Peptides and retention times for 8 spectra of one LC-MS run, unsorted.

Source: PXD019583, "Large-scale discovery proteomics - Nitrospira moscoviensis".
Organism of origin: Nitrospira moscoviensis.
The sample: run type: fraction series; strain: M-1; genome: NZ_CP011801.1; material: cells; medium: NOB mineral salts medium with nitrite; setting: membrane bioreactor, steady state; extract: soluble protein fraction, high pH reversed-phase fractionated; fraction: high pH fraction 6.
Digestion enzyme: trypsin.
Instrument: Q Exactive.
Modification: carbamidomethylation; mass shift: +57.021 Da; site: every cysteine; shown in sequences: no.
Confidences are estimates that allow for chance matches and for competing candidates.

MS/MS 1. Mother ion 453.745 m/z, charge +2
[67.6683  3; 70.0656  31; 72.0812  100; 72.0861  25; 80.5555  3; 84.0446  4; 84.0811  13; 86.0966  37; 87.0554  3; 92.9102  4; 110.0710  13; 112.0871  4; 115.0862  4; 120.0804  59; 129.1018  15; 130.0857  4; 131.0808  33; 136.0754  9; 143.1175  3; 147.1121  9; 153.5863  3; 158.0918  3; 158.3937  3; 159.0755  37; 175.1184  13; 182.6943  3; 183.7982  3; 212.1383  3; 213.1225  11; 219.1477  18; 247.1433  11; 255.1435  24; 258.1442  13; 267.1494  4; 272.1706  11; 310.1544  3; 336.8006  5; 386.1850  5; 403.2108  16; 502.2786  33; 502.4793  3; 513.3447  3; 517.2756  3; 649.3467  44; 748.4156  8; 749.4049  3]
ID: SAVFVMPR
Match confidence: 99%
Labelled peaks:
m/z 175.1184: y1 +R
m/z 272.1706: y2 +P
m/z 403.2108: y3 +M
m/z 502.2786: y4 +V
m/z 649.3467: y5 +F
m/z 748.4156: y6 +V
m/z 159.0755: b2 +SA
m/z 258.1442: b3 +V
m/z 158.0918: y1-17
m/z 255.1435: y2-17
m/z 386.1850: y3-17
m/z 131.0808: a2
m/z 219.1477: int(VF-28)
m/z 247.1433: int(VF)
m/z 70.0656: Imm-P
m/z 72.0812: Imm-V
m/z 112.0871: Imm-R-17
m/z 120.0804: Imm-F
Elution time: 43.5 minutes

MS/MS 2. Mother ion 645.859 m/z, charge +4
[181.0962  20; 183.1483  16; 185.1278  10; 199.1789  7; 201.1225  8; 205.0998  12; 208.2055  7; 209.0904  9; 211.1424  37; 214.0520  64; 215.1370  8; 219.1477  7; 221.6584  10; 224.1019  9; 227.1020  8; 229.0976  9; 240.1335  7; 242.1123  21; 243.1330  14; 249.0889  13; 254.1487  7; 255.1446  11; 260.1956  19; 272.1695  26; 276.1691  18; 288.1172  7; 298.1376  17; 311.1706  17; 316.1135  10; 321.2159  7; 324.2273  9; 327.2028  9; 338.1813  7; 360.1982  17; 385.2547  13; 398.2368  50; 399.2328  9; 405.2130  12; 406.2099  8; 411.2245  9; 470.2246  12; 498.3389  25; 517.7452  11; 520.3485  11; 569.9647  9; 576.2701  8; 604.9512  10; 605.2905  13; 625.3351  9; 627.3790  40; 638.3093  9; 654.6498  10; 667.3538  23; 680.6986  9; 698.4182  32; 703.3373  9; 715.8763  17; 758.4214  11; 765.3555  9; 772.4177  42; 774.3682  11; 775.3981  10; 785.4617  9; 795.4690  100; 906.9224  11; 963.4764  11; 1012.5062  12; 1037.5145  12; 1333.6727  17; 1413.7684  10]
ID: FKELGVSSDKEIPLLEPAELLPR
Match confidence: 99%
Labelled peaks:
m/z 272.1695: y2 +PR
m/z 385.2547: y3 +L
m/z 498.3389: y4 +L
m/z 627.3790: y5 +E
m/z 698.4182: y6 +A
m/z 795.4690: y7 +P
m/z 398.2368: y7^2
m/z 276.1691: b2 +FK
m/z 405.2130: b3 +E
m/z 963.4764: b9
m/z 667.3538: b12^2 +KEI
m/z 715.8763: b13^2 +P
m/z 772.4177: b14^2 +L
m/z 255.1446: y2-17
m/z 298.1376: int(EPA)
m/z 324.2273: int(IPL)
m/z 411.2245: int(LEPA)
Elution time: 86.7 minutes

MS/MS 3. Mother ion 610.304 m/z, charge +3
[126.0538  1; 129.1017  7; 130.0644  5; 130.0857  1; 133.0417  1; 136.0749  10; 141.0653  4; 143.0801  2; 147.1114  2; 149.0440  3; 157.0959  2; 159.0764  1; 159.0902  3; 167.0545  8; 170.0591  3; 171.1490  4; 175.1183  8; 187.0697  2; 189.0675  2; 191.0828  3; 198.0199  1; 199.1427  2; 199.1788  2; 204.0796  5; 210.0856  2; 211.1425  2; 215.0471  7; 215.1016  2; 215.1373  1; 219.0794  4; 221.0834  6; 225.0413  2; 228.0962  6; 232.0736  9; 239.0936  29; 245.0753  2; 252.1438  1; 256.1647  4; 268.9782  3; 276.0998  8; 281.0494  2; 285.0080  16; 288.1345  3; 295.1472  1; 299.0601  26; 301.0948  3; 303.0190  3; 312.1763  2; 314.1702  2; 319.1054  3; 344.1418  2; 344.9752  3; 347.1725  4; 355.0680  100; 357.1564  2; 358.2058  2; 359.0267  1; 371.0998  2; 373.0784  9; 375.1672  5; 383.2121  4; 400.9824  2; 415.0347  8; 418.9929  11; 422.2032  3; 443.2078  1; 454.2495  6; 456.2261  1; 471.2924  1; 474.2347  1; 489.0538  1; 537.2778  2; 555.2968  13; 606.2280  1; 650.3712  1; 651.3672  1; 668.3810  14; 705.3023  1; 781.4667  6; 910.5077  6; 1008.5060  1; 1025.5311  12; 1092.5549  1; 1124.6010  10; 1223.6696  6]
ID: ACSMGVVVDEILTAAHR
Match confidence: 99%
Labelled peaks:
m/z 175.1183: y1 +R
m/z 312.1763: y2 +H
m/z 383.2121: y3 +A
m/z 454.2495: y4 +A
m/z 555.2968: y5 +T
m/z 668.3810: y6 +L
m/z 781.4667: y7 +I
m/z 910.5077: y8 +E
m/z 1025.5311: y9 +D
m/z 1124.6010: y10 +V
m/z 1223.6696: y11 +V
m/z 232.0736: b2 +AC
m/z 319.1054: b3 +S
m/z 705.3023: b7
m/z 295.1472: y2-17
m/z 650.3712: y6-18
m/z 1008.5060: y9-17
m/z 301.0948: b3-18
m/z 204.0796: a2
m/z 256.1647: int(GVV)
m/z 276.0998: int(SMG)
m/z 288.1345: int(MGV)
m/z 314.1702: int(VVD)
m/z 344.1418: int(VDE)
m/z 375.1672: int(SMGV)
m/z 443.2078: int(VVDE)
m/z 133.0417: Imm-C(cam)
Elution time: 90.5 minutes

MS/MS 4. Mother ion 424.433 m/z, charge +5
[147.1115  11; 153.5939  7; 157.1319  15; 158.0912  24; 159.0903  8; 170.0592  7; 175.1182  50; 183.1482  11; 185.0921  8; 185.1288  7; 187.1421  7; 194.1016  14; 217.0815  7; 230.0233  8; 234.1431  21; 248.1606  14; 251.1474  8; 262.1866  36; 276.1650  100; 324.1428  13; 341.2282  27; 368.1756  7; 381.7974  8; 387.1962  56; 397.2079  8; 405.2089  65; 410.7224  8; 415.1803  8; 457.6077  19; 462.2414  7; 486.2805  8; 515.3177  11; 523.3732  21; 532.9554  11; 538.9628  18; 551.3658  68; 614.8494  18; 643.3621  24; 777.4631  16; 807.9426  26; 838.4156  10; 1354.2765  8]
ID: ALRPLPEKWHGLTDVETR
Match confidence: 99%
Labelled peaks:
m/z 175.1182: y1 +R
m/z 276.1650: y2 +T
m/z 405.2089: y3 +E
m/z 185.1288: b2 +AL
m/z 341.2282: b3 +R
m/z 551.3658: b5 +PL
m/z 777.4631: b7 +PE
m/z 614.8494: b10^2 +KWH
m/z 643.3621: b11^2 +G
m/z 807.9426: b14^2 +LTD
m/z 538.9628: b14^3
m/z 158.0912: y1-17
m/z 387.1962: y3-18
m/z 194.1016: y3-18^2
m/z 157.1319: a2
m/z 523.3732: a5
m/z 217.0815: int(TD)
m/z 324.1428: int(WH)
m/z 159.0903: Imm-W
Elution time: 49.3 minutes

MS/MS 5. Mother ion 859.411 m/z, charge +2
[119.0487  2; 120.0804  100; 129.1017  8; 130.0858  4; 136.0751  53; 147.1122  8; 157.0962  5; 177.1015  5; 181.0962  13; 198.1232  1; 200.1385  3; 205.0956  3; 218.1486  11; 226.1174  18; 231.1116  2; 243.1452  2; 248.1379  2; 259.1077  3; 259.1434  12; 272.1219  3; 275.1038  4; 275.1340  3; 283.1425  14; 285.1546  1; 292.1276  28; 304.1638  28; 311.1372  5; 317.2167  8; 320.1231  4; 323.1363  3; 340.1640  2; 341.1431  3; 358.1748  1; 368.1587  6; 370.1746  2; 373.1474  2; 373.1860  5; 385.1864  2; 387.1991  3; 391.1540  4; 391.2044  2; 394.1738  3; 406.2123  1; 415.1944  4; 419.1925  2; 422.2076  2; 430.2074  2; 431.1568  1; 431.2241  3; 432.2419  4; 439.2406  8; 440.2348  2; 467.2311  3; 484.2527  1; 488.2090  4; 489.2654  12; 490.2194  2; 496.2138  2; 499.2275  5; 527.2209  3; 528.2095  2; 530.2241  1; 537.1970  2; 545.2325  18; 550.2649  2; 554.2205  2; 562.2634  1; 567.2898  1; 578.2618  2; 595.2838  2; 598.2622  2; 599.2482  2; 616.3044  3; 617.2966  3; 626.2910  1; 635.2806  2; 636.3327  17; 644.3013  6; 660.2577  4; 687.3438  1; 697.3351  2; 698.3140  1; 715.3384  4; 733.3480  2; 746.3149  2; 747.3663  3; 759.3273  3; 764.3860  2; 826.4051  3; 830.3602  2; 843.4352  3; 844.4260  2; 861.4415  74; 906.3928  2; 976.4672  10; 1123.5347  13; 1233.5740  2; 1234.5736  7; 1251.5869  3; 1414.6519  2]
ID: VGFYQFDPQFGDVAK
Match confidence: 99%
Labelled peaks:
m/z 147.1122: y1 +K
m/z 218.1486: y2 +A
m/z 317.2167: y3 +V
m/z 432.2419: y4 +D
m/z 489.2654: y5 +G
m/z 636.3327: y6 +F
m/z 764.3860: y7 +Q
m/z 861.4415: y8 +P
m/z 431.2241: y8^2
m/z 976.4672: y9 +D
m/z 1123.5347: y10 +F
m/z 1251.5869: y11 +Q
m/z 1414.6519: y12 +Y
m/z 157.0962: b2 +VG
m/z 304.1638: b3 +F
m/z 467.2311: b4 +Y
m/z 595.2838: b5 +Q
m/z 130.0858: y1-17
m/z 200.1385: y2-18
m/z 747.3663: y7-17
m/z 843.4352: y8-18
m/z 1233.5740: y11-18
m/z 1234.5736: y11-17
m/z 617.2966: y11-18^2
m/z 578.2618: b5-17
m/z 129.1017: a2
m/z 567.2898: a5
m/z 177.1015: int(GF-28)
m/z 198.1232: int(PQ-28)
m/z 205.0956: int(GF)
m/z 226.1174: int(PQ)
m/z 272.1219: int(GDV)
m/z 283.1425: int(FY-28)
m/z 292.1276: int(YQ)
m/z 311.1372: int(FY)
m/z 320.1231: int(FGD)
m/z 341.1431: int(DPQ)
m/z 368.1587: int(GFY)
m/z 373.1860: int(PQF)
m/z 419.1925: int(FGDV)
m/z 430.2074: int(PQFG)
m/z 488.2090: int(QFDP)
m/z 496.2138: int(GFYQ)
m/z 545.2325: int(PQFGD)
m/z 554.2205: int(YQFD)
m/z 644.3013: int(PQFGDV)
m/z 120.0804: Imm-F
m/z 136.0751: Imm-Y
Elution time: 83.6 minutes

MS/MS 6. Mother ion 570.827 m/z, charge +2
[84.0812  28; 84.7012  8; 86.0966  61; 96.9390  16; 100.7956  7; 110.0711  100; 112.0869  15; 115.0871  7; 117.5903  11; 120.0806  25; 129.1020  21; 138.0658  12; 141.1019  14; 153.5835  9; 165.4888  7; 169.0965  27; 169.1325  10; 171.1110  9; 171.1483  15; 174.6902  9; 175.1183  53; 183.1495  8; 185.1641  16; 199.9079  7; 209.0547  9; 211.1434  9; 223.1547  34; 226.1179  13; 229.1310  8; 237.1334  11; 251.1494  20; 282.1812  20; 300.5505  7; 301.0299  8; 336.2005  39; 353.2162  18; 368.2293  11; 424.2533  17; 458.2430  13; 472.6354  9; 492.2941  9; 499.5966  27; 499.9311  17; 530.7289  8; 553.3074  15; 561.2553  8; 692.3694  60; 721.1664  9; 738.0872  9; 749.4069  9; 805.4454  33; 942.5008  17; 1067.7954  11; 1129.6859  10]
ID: VVHIAEFVAR
Match confidence: 99%
Labelled peaks:
m/z 175.1183: y1 +R
m/z 492.2941: y4 +FVA
m/z 692.3694: y6 +AE
m/z 805.4454: y7 +I
m/z 942.5008: y8 +H
m/z 336.2005: b3 +VVH
m/z 229.1310: y2-17
m/z 171.1483: a2
m/z 171.1110: int(VA)
m/z 223.1547: int(HI-28)
m/z 237.1334: int(VH)
m/z 251.1494: int(HI)
m/z 86.0966: Imm-L/I
m/z 110.0711: Imm-H
m/z 112.0869: Imm-R-17
m/z 120.0806: Imm-F
Elution time: 41.4 minutes

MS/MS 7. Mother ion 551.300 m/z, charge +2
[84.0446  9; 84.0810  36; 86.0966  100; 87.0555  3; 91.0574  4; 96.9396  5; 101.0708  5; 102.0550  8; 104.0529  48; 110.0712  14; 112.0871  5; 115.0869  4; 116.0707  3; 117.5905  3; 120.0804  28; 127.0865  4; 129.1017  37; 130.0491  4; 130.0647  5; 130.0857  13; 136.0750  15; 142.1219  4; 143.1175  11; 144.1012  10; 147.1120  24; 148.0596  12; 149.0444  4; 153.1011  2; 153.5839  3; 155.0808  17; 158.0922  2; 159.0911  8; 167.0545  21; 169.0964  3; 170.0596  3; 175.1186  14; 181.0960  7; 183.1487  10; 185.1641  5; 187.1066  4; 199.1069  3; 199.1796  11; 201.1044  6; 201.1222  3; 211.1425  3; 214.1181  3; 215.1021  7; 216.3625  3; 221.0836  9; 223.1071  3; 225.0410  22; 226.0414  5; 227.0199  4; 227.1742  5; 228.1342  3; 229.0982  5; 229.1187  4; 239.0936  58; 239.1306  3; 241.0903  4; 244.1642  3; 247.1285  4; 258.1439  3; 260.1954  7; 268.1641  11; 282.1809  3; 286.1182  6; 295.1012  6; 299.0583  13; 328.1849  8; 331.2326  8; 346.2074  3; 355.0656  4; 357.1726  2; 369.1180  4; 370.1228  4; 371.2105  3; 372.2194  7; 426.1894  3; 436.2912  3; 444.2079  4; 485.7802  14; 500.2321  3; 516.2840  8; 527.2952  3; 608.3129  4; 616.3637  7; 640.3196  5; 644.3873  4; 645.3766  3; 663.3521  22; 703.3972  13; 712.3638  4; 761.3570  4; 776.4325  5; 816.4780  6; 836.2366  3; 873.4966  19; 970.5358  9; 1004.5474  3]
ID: MPGLSGLDALK
Match confidence: 99%
Labelled peaks:
m/z 147.1120: y1 +K
m/z 260.1954: y2 +L
m/z 331.2326: y3 +A
m/z 616.3637: y6 +GLD
m/z 703.3972: y7 +S
m/z 816.4780: y8 +L
m/z 873.4966: y9 +G
m/z 485.7802: y10^2 +P
m/z 229.0982: b2 +MP
m/z 286.1182: b3 +G
m/z 129.1017: y1-18
m/z 130.0857: y1-17
m/z 201.1044: a2
m/z 258.1439: int(GLS)
m/z 268.1641: int(PGL)
m/z 357.1726: int(GLDA)
m/z 84.0810: Imm-K-17
m/z 86.0966: Imm-L/I
m/z 104.0529: Imm-M
Elution time: 65.6 minutes

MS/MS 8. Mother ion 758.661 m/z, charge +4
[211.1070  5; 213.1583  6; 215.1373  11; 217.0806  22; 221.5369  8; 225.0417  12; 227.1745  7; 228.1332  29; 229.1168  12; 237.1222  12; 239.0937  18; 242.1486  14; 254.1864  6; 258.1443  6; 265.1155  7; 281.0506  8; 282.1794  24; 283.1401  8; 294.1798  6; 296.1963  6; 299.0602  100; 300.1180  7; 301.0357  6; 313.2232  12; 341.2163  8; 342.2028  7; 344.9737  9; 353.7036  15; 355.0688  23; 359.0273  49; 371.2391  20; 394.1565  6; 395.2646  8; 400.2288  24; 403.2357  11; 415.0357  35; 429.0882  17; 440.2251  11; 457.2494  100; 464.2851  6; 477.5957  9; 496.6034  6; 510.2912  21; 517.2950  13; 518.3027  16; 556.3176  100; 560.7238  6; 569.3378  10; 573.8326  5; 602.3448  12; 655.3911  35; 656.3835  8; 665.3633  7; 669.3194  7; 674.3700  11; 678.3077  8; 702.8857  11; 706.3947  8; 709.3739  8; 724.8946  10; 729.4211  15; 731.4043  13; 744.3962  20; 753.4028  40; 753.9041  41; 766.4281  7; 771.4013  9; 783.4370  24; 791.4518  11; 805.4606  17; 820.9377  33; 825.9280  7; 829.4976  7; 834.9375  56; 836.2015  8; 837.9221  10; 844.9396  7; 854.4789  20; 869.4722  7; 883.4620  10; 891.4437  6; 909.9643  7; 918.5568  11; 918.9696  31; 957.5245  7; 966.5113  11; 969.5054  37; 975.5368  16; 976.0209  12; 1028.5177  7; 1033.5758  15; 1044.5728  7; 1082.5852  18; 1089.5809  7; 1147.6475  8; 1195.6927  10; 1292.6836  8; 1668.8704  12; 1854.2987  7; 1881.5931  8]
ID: LREGLHVLDLGSGTGYPALLDAQVVGPAGR
Match confidence: 99%
Labelled peaks:
m/z 400.2288: y4
m/z 457.2494: y5 +G
m/z 556.3176: y6 +V
m/z 655.3911: y7 +V
m/z 783.4370: y8 +Q
m/z 854.4789: y9 +A
m/z 969.5054: y10 +D
m/z 1082.5852: y11 +L
m/z 1195.6927: y12 +L
m/z 569.3378: b5
m/z 706.3947: b6 +H
m/z 353.7036: b6^2
m/z 805.4606: b7 +V
m/z 403.2357: b7^2
m/z 918.5568: b8 +L
m/z 1033.5758: b9 +D
m/z 517.2950: b9^2
m/z 573.8326: b10^2 +L
m/z 602.3448: b11^2 +G
m/z 674.3700: b13^2 +SG
m/z 724.8946: b14^2 +T
m/z 753.4028: b15^2 +G
m/z 1668.8704: b16 +Y
m/z 834.9375: b16^2
m/z 883.4620: b17^2 +P
m/z 918.9696: b18^2 +A
m/z 975.5368: b19^2 +L
m/z 1089.5809: b21^2 +LD
m/z 440.2251: y5-17
m/z 766.4281: y8-17
m/z 665.3633: b13-18^2
m/z 744.3962: b15-18^2
m/z 825.9280: b16-18^2
m/z 909.9643: b18-18^2
m/z 966.5113: b19-18^2
m/z 371.2391: a3
m/z 213.1583: int(VL)
m/z 227.1745: int(LL)
m/z 228.1332: int(QV)
m/z 229.1168: int(LD)
m/z 258.1443: int(LGS)
m/z 282.1794: int(PAL)
m/z 283.1401: int(GPAG)
m/z 342.2028: int(LDL)
m/z 395.2646: int(PALL)
m/z 510.2912: int(PALLD)
m/z 753.9041: b15^2 M+1
Elution time: 87.8 minutes